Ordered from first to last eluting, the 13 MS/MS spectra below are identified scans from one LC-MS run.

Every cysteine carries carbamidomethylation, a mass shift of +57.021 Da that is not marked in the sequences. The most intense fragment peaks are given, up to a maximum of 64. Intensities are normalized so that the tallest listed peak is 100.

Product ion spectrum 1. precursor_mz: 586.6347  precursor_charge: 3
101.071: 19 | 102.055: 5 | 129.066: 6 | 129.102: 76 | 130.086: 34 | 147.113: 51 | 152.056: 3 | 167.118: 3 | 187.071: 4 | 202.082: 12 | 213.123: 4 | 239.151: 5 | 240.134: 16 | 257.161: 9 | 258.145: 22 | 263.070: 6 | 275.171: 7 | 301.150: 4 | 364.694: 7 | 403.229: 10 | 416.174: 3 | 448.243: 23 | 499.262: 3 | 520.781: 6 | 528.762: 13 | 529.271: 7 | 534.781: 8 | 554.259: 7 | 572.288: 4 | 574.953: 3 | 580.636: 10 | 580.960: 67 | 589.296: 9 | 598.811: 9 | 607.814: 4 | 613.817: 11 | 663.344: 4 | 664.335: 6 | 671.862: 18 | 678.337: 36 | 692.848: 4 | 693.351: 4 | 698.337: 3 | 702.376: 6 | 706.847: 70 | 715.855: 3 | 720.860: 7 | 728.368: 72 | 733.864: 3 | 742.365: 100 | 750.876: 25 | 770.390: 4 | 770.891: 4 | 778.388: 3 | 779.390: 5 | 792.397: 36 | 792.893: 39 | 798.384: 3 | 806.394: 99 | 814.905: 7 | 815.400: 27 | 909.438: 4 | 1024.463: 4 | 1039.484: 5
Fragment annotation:
y(1)	147.113
y(2)	275.171
y(4)	403.229
y(6)	589.296
y(7)	702.376
y(12)(2+)	671.862
b(2)	202.082
b(3)	301.150
b(4)	416.174
b(6)(2+)	364.694
b(9)(2+)	528.762
b(11)(2+)	613.817
b(12)(2+)	678.337
b(13)(2+)	706.847
b(14)(2+)	742.365
b(15)(2+)	806.394
y(1)-18	129.102
y(1)-17	130.086
y(2)-18	257.161
y(2)-17	258.145
y(12)-17(2+)	663.344
y(13)-17(2+)	720.860
y(14)-17(2+)	770.390
b(9)-17	1039.484
b(13)-17(2+)	698.337
precursor-18(3+)	580.636
precursor-17(3+)	580.960
internal-GA	129.066
internal-GE	187.071
Imm-Q	101.071
Imm-E	102.055
y(14)-17(2+)+i	770.891
Leading candidate: SNVDRRQAEIGEGAQK
Estimated probability: 99%
Could also be: n/a

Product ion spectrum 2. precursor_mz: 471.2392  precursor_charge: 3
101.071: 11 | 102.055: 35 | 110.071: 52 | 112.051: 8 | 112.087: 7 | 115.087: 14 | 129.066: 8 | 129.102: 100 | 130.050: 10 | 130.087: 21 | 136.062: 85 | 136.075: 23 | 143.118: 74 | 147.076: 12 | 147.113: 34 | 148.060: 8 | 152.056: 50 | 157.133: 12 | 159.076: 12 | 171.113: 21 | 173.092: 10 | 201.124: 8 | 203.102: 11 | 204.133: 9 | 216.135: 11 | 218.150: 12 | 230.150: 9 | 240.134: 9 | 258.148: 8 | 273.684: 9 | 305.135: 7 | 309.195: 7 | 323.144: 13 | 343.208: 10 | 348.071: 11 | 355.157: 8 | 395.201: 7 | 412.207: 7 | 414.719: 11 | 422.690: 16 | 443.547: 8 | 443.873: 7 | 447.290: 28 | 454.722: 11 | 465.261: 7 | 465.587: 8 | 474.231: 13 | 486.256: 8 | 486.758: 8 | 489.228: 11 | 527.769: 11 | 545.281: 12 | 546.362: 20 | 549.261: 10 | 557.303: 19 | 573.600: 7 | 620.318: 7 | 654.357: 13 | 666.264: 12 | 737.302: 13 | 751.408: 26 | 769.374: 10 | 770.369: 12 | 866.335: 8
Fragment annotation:
y(1)	147.113
y(2)	218.150
y(4)	447.290
y(5)	546.362
y(5)(2+)	273.684
y(10)(2+)	545.281
b(3)	323.144
b(6)	666.264
b(7)	737.302
b(8)	866.335
y(1)-18	129.102
y(1)-17	130.087
y(2)-17	201.124
b(3)-18	305.135
Imm-E	102.055
Imm-H	110.071
Leading candidate: ANHPMDAEVTKAK
Estimated probability: 99%
Could also be: n/a

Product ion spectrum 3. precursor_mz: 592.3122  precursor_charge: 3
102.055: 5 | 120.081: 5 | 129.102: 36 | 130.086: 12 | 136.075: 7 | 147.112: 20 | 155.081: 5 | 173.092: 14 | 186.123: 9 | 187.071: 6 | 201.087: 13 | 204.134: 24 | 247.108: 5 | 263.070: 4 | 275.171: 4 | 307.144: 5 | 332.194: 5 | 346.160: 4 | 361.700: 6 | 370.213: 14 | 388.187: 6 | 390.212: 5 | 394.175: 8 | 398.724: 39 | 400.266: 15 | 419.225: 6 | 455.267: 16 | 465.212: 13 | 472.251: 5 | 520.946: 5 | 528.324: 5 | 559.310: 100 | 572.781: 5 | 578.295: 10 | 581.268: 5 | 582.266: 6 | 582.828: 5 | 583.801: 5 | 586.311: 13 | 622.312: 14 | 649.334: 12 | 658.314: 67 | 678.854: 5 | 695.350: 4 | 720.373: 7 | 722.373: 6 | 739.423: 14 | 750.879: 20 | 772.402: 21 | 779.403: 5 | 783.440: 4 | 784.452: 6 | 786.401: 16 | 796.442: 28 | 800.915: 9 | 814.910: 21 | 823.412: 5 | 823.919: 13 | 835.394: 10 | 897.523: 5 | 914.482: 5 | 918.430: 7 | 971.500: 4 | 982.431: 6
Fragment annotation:
y(1)	147.112
y(2)	204.134
y(3)	275.171
y(4)	332.194
y(5)	419.225
y(11)(2+)	559.310
b(4)	472.251
b(6)	658.314
b(10)(2+)	572.781
b(11)(2+)	622.312
b(12)(2+)	678.854
b(13)(2+)	722.373
b(14)(2+)	750.879
b(15)(2+)	786.401
b(16)(2+)	814.910
y(1)-18	129.102
y(1)-17	130.086
y(2)-18	186.123
y(9)-17	784.452
precursor-18(3+)	586.311
internal-DA	187.071
Leading candidate: ISRDADCRAVVISGAGK
Estimated probability: 99%
Could also be: n/a

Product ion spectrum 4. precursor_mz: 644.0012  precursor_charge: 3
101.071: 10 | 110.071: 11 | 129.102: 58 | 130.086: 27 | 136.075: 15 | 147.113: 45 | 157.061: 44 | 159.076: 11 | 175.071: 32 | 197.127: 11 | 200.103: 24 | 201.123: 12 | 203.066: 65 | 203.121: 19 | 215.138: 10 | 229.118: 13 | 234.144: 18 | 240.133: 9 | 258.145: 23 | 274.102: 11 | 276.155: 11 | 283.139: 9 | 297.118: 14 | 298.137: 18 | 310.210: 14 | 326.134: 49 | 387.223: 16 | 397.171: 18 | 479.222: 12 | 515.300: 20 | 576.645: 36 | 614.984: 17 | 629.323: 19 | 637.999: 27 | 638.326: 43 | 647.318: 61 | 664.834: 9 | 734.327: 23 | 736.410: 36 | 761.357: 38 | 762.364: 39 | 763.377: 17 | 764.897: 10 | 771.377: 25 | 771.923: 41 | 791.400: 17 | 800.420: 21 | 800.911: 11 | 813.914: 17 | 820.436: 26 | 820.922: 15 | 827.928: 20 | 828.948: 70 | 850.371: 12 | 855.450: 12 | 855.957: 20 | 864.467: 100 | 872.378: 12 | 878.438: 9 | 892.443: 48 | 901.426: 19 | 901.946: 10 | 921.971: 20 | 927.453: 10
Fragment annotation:
y(1)	147.113
y(2)	276.155
y(13)(2+)	736.410
y(14)(2+)	771.923
y(15)(2+)	828.948
y(16)(2+)	864.467
y(16)(3+)	576.645
y(17)(2+)	921.971
b(2)	203.066
b(3)	274.102
b(15)(2+)	771.377
b(16)(2+)	827.928
b(17)(2+)	892.443
y(1)-18	129.102
y(1)-17	130.086
y(2)-18	258.145
y(15)-17(2+)	820.436
y(16)-17(2+)	855.957
a(2)	175.071
precursor-18(3+)	637.999
precursor-17(3+)	638.326
internal-AS	159.076
Imm-H	110.071
Imm-Y	136.075
Leading candidate: SDANASYLRAARAGHLEK
Estimated probability: 90%
Could also be: n/a

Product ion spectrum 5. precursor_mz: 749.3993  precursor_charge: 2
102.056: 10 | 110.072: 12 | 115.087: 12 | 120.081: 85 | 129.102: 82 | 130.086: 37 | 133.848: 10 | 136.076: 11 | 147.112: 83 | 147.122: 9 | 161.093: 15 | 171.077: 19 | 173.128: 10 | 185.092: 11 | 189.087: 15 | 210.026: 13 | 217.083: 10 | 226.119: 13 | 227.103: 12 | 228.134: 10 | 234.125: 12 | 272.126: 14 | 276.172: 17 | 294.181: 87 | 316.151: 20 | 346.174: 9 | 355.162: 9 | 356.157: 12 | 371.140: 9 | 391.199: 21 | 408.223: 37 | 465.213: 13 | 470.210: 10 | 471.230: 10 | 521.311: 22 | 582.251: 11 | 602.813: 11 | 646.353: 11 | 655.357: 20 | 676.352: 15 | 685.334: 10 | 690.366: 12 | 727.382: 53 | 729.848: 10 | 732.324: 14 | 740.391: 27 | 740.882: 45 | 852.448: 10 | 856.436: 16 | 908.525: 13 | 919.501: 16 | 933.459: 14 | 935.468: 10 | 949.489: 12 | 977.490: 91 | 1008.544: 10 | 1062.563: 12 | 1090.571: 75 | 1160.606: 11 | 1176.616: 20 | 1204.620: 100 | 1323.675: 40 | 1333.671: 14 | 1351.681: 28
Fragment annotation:
y(1)	147.112
y(2)	294.181
y(3)	408.223
y(4)	521.311
y(7)	852.448
y(8)	1008.544
y(11)(2+)	655.357
b(2)	189.087
b(6)	646.353
b(9)	977.490
b(10)	1090.571
b(11)	1204.620
b(11)(2+)	602.813
b(12)	1351.681
b(12)(2+)	676.352
y(1)-18	129.102
y(1)-17	130.086
y(2)-18	276.172
y(3)-17	391.199
y(12)-17(2+)	690.366
b(2)-18	171.077
b(3)-18	272.126
b(12)-18	1333.671
a(2)	161.093
a(9)	949.489
a(11)	1176.616
precursor-18(2+)	740.391
precursor-17(2+)	740.882
internal-IN	228.134
Imm-E	102.056
Imm-F	120.081
Leading candidate: TSTTVRTTEINFK
Estimated probability: 99%
Could also be: n/a

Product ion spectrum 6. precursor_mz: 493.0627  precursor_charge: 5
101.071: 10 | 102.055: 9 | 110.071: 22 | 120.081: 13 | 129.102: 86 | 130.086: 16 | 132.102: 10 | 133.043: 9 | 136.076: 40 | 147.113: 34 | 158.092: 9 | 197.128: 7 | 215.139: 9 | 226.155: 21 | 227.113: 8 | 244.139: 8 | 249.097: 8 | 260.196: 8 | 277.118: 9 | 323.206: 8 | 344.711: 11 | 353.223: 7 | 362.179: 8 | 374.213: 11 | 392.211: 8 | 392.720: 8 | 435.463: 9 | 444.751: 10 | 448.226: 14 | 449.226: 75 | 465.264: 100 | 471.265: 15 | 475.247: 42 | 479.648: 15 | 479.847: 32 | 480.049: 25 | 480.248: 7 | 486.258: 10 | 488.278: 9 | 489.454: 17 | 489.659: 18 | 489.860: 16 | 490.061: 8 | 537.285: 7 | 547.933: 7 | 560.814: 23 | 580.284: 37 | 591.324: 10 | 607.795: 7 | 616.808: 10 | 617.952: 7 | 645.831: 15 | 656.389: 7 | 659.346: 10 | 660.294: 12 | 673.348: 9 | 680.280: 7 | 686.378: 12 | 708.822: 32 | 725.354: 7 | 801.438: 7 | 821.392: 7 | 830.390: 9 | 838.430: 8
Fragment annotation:
y(1)	147.113
y(10)(2+)	660.294
y(11)(2+)	708.822
y(13)(2+)	821.392
y(13)(3+)	547.933
y(14)(3+)	580.284
y(1)-18	129.102
y(1)-17	130.086
a(1)	101.071
precursor-17(5+)	489.659
internal-PPK	323.206
Imm-H	110.071
Imm-C(cam)	133.043
Imm-Y	136.076
precursor-17(5+)+i	489.860
precursor-17(5+)+2i	490.061
Leading candidate: QLKPKQPPKPPQIHYCDVCK
Estimated probability: 90%
Could also be: n/a

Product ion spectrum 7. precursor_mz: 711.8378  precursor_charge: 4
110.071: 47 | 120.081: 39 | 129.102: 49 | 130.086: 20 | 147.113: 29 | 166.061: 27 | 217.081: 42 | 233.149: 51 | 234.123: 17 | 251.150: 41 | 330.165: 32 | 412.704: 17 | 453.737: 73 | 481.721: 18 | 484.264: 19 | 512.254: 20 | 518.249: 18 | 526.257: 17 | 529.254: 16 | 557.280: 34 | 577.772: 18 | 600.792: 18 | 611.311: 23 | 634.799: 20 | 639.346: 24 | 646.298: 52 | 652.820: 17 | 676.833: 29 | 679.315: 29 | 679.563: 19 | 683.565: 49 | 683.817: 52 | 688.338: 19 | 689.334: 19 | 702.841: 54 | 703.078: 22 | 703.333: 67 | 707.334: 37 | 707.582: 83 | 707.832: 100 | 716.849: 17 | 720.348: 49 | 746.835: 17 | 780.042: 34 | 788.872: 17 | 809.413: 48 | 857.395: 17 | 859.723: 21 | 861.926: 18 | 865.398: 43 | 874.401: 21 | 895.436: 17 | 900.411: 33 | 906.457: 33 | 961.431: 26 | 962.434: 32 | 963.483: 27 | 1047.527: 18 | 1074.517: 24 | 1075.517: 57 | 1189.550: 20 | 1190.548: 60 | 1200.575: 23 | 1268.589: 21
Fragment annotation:
y(1)	147.113
y(12)(2+)	611.311
y(13)(2+)	676.833
y(14)(2+)	720.348
y(15)(2+)	788.872
y(15)(3+)	526.257
y(23)(3+)	865.398
y(24)(4+)	683.565
b(2)	251.150
b(8)(2+)	512.254
b(9)(2+)	577.772
b(10)	1268.589
b(10)(2+)	634.799
b(11)(2+)	703.333
b(12)(2+)	746.835
b(23)(3+)	857.395
y(1)-18	129.102
y(1)-17	130.086
precursor-18(4+)	707.334
precursor-17(4+)	707.582
Imm-H	110.071
y(24)(4+)+i	683.817
precursor-17(4+)+i	707.832
Leading candidate: IHDLREQMMNHSMSSGSGSLRTNQK
Estimated probability: 90%
Could also be: n/a

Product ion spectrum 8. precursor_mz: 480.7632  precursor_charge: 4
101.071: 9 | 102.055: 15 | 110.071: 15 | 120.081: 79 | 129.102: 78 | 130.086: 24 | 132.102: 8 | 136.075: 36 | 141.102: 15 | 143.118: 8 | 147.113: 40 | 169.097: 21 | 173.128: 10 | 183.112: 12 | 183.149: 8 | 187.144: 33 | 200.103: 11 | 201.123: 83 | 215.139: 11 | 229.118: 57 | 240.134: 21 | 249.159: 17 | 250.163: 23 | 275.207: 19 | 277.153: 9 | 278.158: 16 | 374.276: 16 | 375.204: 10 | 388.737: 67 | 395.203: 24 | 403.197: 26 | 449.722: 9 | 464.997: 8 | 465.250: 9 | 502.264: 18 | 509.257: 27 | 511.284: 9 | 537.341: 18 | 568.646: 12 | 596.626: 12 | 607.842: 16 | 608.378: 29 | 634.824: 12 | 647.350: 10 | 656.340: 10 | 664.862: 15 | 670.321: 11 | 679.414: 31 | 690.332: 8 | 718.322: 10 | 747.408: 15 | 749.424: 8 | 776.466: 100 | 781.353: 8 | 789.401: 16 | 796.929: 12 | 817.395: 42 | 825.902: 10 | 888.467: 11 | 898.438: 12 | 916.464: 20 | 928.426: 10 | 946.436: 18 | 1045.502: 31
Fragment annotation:
y(1)	147.113
y(2)	275.207
y(3)	374.276
y(4)	537.341
y(5)	608.378
y(6)	679.414
y(7)	776.466
y(7)(2+)	388.737
y(14)(2+)	796.929
b(2)	229.118
b(8)	898.438
b(8)(2+)	449.722
b(9)	1045.502
y(1)-18	129.102
y(1)-17	130.086
a(2)	201.123
internal-PA-28	141.102
internal-PA	169.097
internal-PAA	240.134
internal-PAAY	403.197
internal-PAAYV	502.264
Imm-Q	101.071
Imm-E	102.055
Imm-F	120.081
Imm-Y	136.075
Leading candidate: VEVNDRQGFVPAAYVKK
Estimated probability: 99%
Could also be: n/a

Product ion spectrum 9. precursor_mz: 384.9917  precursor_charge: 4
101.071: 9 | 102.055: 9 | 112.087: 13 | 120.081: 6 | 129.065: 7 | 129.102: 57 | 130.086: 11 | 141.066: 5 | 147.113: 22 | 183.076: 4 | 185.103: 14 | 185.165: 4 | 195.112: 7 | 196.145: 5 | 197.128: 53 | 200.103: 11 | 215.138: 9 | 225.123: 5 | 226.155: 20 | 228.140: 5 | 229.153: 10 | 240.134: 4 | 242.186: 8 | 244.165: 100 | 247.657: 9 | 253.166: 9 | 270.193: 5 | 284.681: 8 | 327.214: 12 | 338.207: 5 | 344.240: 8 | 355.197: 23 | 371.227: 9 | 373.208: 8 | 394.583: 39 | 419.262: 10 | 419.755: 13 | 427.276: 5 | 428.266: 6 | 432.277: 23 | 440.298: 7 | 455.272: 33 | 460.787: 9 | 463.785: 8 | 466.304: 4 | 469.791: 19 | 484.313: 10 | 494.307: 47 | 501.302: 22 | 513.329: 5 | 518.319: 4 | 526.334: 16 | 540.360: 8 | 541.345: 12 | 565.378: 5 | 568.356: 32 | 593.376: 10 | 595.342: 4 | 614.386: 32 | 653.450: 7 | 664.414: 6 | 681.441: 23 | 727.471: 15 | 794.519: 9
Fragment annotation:
y(1)	147.113
y(2)	244.165
y(3)	373.208
y(4)	501.302
y(5)	614.386
y(6)	727.471
y(7)(2+)	428.266
y(8)(2+)	463.785
y(10)(3+)	394.583
y(11)(3+)	432.277
y(1)-18	129.102
y(1)-17	130.086
y(2)-18	226.155
y(3)-18	355.197
y(7)-18(2+)	419.262
y(7)-17(2+)	419.755
y(8)-17(2+)	455.272
b(2)-18	225.123
b(3)-18	338.207
b(4)-18	494.307
b(4)-18(2+)	247.657
b(5)-18	593.376
b(6)-18	664.414
a(1)	102.055
a(2)	215.138
internal-AQ	200.103
internal-LK	242.186
internal-LR	270.193
internal-RVA	327.214
internal-LKE	371.227
internal-LRVA	440.298
internal-ILKE	484.313
Imm-Q	101.071
Imm-R-17	112.087
Leading candidate: ELLRVAQILKEPK
Estimated probability: 99%
Could also be: n/a

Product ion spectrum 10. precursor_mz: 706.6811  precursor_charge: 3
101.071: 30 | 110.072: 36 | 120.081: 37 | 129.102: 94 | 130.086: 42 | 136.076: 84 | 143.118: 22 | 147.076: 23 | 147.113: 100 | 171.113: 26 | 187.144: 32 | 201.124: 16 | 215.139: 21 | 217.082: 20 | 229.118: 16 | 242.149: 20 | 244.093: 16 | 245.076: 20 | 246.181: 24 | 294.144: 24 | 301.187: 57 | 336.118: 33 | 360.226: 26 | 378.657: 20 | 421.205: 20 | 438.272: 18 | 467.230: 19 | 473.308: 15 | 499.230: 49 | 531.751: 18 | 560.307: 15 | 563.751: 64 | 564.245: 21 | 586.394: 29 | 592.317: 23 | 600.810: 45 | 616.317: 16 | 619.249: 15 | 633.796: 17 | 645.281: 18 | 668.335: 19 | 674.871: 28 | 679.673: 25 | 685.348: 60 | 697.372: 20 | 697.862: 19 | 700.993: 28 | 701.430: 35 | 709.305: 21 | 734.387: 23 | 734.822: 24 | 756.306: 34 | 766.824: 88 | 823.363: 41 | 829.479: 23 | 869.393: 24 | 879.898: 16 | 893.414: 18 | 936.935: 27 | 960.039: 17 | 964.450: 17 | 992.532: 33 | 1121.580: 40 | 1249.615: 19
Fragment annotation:
y(1)	147.113
y(2)	246.181
y(3)	360.226
y(4)	473.308
y(5)	586.394
y(6)	701.430
y(7)	829.479
y(8)	992.532
y(9)	1121.580
y(16)(3+)	668.335
b(2)	245.076
b(5)	619.249
b(6)	756.306
b(6)(2+)	378.657
b(7)	869.393
b(8)(2+)	499.230
b(9)(2+)	563.751
b(10)(2+)	645.281
b(11)(2+)	709.305
b(12)(2+)	766.824
b(13)(2+)	823.363
b(14)(2+)	879.898
b(15)(2+)	936.935
y(1)-18	129.102
y(1)-17	130.086
y(10)-18(2+)	616.317
a(2)	217.082
precursor-64(3+)	685.348
precursor-17(3+)	700.993
internal-DL-28	201.124
internal-DL	229.118
internal-LQ	242.149
internal-QD	244.093
Imm-Q	101.071
Imm-H	110.072
Imm-Y	136.076
Leading candidate: DEM(ox)ARHLQEYQDLLNVK
Estimated probability: 99%
Could also be: n/a

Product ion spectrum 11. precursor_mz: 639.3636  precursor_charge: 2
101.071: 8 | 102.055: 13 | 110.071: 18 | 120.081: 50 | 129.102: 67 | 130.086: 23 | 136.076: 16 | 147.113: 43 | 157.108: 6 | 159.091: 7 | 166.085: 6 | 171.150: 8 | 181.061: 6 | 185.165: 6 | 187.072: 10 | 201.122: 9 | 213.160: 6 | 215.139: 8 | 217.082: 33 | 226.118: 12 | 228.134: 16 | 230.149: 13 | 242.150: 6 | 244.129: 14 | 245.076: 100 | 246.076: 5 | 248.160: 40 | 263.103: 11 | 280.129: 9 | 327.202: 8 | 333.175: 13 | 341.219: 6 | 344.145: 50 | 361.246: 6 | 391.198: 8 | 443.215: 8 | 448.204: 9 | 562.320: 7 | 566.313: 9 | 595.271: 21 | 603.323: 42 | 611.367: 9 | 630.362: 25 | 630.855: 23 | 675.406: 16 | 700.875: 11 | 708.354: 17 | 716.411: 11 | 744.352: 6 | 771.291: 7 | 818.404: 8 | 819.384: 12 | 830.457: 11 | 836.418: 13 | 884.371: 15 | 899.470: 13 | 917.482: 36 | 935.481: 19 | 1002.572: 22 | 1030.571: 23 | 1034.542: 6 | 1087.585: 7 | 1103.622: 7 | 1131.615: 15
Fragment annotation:
y(1)	147.113
y(2)	248.160
y(3)	361.246
y(6)	562.320
y(7)	675.406
b(5)	603.323
b(6)	716.411
b(8)	830.457
b(9)	917.482
b(10)	1030.571
b(11)	1131.615
b(11)(2+)	566.313
y(1)-18	129.102
y(1)-17	130.086
y(2)-18	230.149
y(11)-18	1103.622
b(9)-18	899.470
a(10)	1002.572
precursor-18(2+)	630.362
precursor-17(2+)	630.855
internal-IGG	228.134
Imm-F	120.081
Leading candidate: RFAIDIGGSLTK
Estimated probability: 99%
Could also be: n/a

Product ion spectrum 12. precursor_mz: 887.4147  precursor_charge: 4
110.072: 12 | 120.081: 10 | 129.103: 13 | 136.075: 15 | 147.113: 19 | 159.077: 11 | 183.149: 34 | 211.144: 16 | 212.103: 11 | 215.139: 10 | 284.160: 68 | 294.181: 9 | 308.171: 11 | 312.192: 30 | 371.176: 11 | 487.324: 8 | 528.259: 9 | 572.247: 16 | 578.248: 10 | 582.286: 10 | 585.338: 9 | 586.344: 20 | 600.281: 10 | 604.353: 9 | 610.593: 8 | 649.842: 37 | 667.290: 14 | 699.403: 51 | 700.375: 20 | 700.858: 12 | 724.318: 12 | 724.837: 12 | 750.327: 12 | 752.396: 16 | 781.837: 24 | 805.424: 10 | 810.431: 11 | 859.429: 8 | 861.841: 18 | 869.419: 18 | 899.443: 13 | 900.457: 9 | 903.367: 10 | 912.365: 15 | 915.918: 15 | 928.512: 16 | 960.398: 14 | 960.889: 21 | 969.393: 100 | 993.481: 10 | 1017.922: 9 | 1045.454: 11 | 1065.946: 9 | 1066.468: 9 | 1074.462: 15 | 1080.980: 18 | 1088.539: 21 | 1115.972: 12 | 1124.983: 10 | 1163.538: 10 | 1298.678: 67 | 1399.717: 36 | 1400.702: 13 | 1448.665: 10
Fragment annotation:
y(1)	147.113
y(4)	487.324
y(6)	699.403
y(8)	928.512
y(9)	1088.539
y(11)	1298.678
y(11)(2+)	649.842
y(12)	1399.717
y(12)(2+)	700.375
y(14)(2+)	805.424
b(3)	308.171
b(10)(2+)	528.259
b(12)(2+)	667.290
b(13)(2+)	724.318
b(14)(2+)	781.837
b(15)(2+)	861.841
b(16)(2+)	912.365
b(17)(2+)	969.393
b(18)(2+)	1017.922
b(19)(2+)	1074.462
b(20)(2+)	1124.983
b(20)(3+)	750.327
y(1)-18	129.103
y(7)-17	810.431
b(16)-18(2+)	903.367
b(17)-18(2+)	960.398
b(17)-17(2+)	960.889
b(19)-17(2+)	1065.946
b(20)-18(2+)	1115.972
internal-AS	159.077
internal-PI-28	183.149
internal-PI	211.144
internal-NP	212.103
internal-IT	215.139
internal-PIT-18	294.181
internal-PIT	312.192
internal-PLC	371.176
internal-PLCTQ	600.281
Imm-H	110.072
Imm-F	120.081
Imm-Y	136.075
Leading candidate: GIHNFRASGDYDNDCTNPITPLCTQPDQVIK
Estimated probability: 99%
Could also be: n/a

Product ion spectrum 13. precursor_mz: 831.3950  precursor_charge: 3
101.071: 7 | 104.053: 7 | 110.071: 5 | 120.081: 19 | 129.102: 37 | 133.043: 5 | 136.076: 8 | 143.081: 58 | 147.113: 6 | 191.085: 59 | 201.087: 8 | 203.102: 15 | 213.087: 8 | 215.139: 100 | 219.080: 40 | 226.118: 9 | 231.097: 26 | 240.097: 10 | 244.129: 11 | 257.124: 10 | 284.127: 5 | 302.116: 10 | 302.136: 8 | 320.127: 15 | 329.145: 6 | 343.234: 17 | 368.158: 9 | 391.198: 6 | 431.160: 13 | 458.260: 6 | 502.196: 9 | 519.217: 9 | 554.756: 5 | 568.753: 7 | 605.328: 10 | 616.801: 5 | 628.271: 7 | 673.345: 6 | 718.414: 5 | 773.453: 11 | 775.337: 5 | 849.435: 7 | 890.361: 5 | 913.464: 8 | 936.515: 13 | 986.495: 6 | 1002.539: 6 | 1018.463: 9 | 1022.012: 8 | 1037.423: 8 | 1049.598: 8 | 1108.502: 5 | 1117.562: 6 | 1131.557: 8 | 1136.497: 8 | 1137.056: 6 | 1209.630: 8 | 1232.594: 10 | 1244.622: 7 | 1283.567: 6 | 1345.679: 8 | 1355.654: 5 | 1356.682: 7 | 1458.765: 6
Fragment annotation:
y(1)	147.113
y(7)	773.453
y(8)	936.515
y(9)	1049.598
y(10)	1209.630
b(8)	1037.423
b(8)(2+)	519.217
b(9)	1136.497
b(9)(2+)	568.753
b(10)	1283.567
y(1)-18	129.102
a(9)	1108.502
Imm-M	104.053
Imm-F	120.081
Imm-C(cam)	133.043
Imm-Y	136.076
Leading candidate: MNCDRVFNVFCLYGNVEKVK
Estimated probability: 90%
Could also be: n/a

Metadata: Origin (species): Homo sapiens. Experimental condition: material: brain; extract: sarkosyl-insoluble fraction; method: label-free LC-MS/MS, Q Exactive Plus. Peptides were generated by digestion with trypsin. Tandem mass spectra were obtained by HCD.